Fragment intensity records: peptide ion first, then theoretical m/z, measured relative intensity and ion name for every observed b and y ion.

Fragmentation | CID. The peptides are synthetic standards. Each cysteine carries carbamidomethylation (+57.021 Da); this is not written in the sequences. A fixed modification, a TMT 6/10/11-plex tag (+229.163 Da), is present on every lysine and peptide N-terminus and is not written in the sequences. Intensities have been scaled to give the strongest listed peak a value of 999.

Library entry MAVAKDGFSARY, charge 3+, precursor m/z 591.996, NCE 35
361.211 20 b1
432.248 20 b2
480.309 30 b5^2
531.316 140 b3
537.823 999 b6^2
566.333 20 b7^2
622.335 20 y9^2
639.868 50 b8^2
671.869 10 y10^2
683.384 40 b9^2
700.341 160 y6
707.388 60 y11^2
718.902 30 b10^2
815.368 10 y7

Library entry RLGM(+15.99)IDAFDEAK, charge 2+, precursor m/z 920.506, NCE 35
376.276 216 y1
386.271 54 b1
447.313 216 y2
499.355 27 b2
575.318 81 b8^2
576.355 891 y3
642.821 27 y9^2
671.332 54 y10^2
691.382 81 y4
703.412 54 b4
732.871 81 b11^2
816.496 81 b5
838.451 162 y5
909.488 999 y6
931.523 378 b6
1002.560 27 b7
1024.515 108 y7
1137.599 27 y8
1149.629 27 b8
1264.656 621 b9
1393.698 135 b10
1454.740 54 y11
1464.735 81 b11

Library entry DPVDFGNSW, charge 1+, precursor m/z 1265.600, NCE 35
442.250 20 b2
541.318 120 b3
610.262 10 y5
656.345 999 b4
725.289 10 y6
803.414 230 b5
860.435 120 b6
921.410 360 y8
974.478 330 b7
1061.510 330 b8

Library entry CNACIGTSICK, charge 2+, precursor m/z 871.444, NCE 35
376.276 450 y1
390.201 190 b1
447.749 30 y6^2
504.244 310 b2
536.306 519 y2
575.281 280 b3
584.307 40 y8^2
619.825 40 y9^2
649.390 190 y3
735.312 809 b4
736.422 519 y4
837.470 320 y5
848.396 899 b5
894.492 999 y6
905.417 170 b6
1006.465 230 b7
1007.576 440 y7
1093.497 140 b8
1167.606 430 y8
1206.581 170 b9
1238.643 260 y9
1352.686 310 y10
1366.611 190 b10

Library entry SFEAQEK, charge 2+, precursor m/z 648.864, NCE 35
317.202 230 b1
352.711 20 y4^2
376.276 859 y1
417.232 20 y5^2
464.271 280 b2
490.766 140 y6^2
505.318 400 y2
593.313 969 b3
633.377 739 y3
664.350 280 b4
704.414 999 y4
792.409 290 b5
833.457 310 y5
921.452 529 b6
980.525 390 y6

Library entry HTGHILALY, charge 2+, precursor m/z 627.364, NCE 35
295.165 20 y2
331.682 60 b4^2
388.224 110 b5^2
444.766 260 b6^2
479.286 40 y4
480.285 999 b7^2
536.827 529 b8^2
592.370 10 y5
662.357 40 b4
775.441 60 b5
888.525 40 b6
959.562 20 b7